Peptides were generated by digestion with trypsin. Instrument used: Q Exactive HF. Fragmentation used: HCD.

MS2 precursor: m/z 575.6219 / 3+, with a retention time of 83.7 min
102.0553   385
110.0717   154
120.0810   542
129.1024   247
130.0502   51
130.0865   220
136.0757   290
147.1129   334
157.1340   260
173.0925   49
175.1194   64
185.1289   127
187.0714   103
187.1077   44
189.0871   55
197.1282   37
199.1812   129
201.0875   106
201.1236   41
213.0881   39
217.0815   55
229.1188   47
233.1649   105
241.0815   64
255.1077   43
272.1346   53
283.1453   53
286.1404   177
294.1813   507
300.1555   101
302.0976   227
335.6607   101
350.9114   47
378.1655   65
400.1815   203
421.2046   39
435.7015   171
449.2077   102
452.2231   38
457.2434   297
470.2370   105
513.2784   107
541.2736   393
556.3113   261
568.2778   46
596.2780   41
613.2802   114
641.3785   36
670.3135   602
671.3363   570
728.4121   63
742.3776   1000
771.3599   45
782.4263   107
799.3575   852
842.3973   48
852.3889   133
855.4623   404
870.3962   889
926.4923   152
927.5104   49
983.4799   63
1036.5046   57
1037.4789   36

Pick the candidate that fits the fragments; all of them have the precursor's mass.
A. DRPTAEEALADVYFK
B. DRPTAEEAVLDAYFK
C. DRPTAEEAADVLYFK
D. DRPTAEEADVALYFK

Answer: A
b and y ions matched: 18 for A, 14 for B, 14 for C and 15 for D.

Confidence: 99%
Peak labels:
ion	m/z
Imm-E	102.0553
Imm-F	120.0810
y1-H2O	129.1024
y1-NH3	130.0865
Imm-Y	136.0757
y1	147.1129
int AL-CO	157.1340
int TA	173.0925
int AL	185.1289
int AD	187.0714
int AE	201.0875
b2-NH3	255.1077
b2	272.1346
int ADV	286.1404
y2	294.1813
int LAD	300.1555
b6^2	335.6607
int DVY	378.1655
b7^2	400.1815
b8^2	435.7015
b4-H2O	452.2231
y3	457.2434
b4	470.2370
a5	513.2784
b5	541.2736
y4	556.3113
b6	670.3135
y5	671.3363
y6	742.3776
a7	771.3599
b7	799.3575
a8	842.3973
b8-H2O	852.3889
y7	855.4623
b8	870.3962
y8	926.4923
b9	983.4799
b10-H2O	1036.5046
b10-NH3	1037.4789